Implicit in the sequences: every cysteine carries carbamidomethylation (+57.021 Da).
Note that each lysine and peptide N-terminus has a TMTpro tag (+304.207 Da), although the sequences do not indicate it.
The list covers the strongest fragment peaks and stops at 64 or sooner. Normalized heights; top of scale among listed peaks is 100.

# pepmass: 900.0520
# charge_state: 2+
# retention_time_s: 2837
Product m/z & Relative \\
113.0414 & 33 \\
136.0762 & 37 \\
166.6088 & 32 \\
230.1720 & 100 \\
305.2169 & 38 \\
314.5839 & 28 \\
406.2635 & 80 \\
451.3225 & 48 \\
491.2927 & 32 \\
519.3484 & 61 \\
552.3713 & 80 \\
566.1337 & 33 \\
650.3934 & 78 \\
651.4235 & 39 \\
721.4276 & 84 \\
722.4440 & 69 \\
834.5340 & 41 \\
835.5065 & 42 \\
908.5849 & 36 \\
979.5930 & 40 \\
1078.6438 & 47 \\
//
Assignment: TLMALGSVAVTK (prob. 0.99)
Monoisotopic mass: 1798.0883 Da; Bond coverage: 7 of 11; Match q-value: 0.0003; Observed mass: 1798.089 Da; Residues whose order the peaks leave open: L5-G6, S7-V10
Annotated peaks:
305.2169: intact tag
406.2635: b1
451.3225: y1
519.3484: b2
552.3713: y2
650.3934: b3
721.4276: b4
908.5849: y6

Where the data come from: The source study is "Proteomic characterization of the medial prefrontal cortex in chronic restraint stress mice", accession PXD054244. Taxonomy: Mus musculus. Sample details: material: medial prefrontal cortex. Peptides were produced with trypsin as the protease. The peptides were measured on Orbitrap Fusion Lumos.